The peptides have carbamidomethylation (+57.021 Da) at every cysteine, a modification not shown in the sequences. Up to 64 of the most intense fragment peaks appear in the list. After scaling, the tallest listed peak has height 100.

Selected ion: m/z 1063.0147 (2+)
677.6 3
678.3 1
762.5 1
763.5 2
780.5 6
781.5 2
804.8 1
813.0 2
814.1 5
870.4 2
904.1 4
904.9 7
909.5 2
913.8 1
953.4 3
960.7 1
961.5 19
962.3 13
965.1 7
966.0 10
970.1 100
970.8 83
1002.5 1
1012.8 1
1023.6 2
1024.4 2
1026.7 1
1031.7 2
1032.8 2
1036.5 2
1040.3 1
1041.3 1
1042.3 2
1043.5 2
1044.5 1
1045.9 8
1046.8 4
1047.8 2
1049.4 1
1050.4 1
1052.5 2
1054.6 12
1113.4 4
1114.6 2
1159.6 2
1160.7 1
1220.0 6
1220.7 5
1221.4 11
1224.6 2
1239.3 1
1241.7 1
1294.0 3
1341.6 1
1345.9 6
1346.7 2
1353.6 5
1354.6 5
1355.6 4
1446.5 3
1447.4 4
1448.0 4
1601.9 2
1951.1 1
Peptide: ADLSNNRLQGFEQQWYR
Confidence: 99%
Competing matches: -
PTMs: none; Elemental formula: C93H137N29O29; Precursor mass error: +0.5 ppm; Intensity explained: 30%; Bond coverage: 3 of 16; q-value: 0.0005; Protein: Beta-glucuronidase (Gusb, P12265); Location: 49-65; Residues the ladder does not order: A1-D2, L3-Q9, G10-E12, Q13-R17
Fragment annotation:
677.6 3 ?
678.3 1 ?
762.5 1 ?
763.5 2 ?
780.5 6 y(5)+
781.5 2 y(5)+ 13C
804.8 1 ?
813.0 2 ?
814.1 5 ?
870.4 2 ?
904.1 4 ?
904.9 7 ?
909.5 2 ?
913.8 1 ?
953.4 3 ?
960.7 1 ?
961.5 19 ?
962.3 13 ?
965.1 7 ?
966.0 10 ?
970.1 100 y(15)++
970.8 83 ?
1002.5 1 ?
1012.8 1 ?
1023.6 2 ?
1024.4 2 ?
1026.7 1 ?
1031.7 2 ?
1032.8 2 ?
1036.5 2 ?
1040.3 1 ?
1041.3 1 ?
1042.3 2 ?
1043.5 2 ?
1044.5 1 ?
1045.9 8 ?
1046.8 4 ?
1047.8 2 ?
1049.4 1 ?
1050.4 1 ?
1052.5 2 ?
1054.6 12 ?
1113.4 4 y(8)+
1114.6 2 ?
1159.6 2 ?
1160.7 1 ?
1220.0 6 ?
1220.7 5 ?
1221.4 11 ?
1224.6 2 y(9)-NH3+
1239.3 1 ?
1241.7 1 ?
1294.0 3 ?
1341.6 1 ?
1345.9 6 b(12)+
1346.7 2 ?
1353.6 5 ?
1354.6 5 ?
1355.6 4 ?
1446.5 3 ?
1447.4 4 ?
1448.0 4 ?
1601.9 2 ?
1951.1 1 ?

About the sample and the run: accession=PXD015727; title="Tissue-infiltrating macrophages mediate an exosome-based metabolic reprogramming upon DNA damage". Sample source (organism): Mus musculus. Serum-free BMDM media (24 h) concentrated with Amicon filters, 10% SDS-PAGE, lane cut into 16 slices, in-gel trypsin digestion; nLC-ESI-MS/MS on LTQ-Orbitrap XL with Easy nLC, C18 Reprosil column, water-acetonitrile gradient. Digest: trypsin. Fragment tolerance: 0.5 m/z.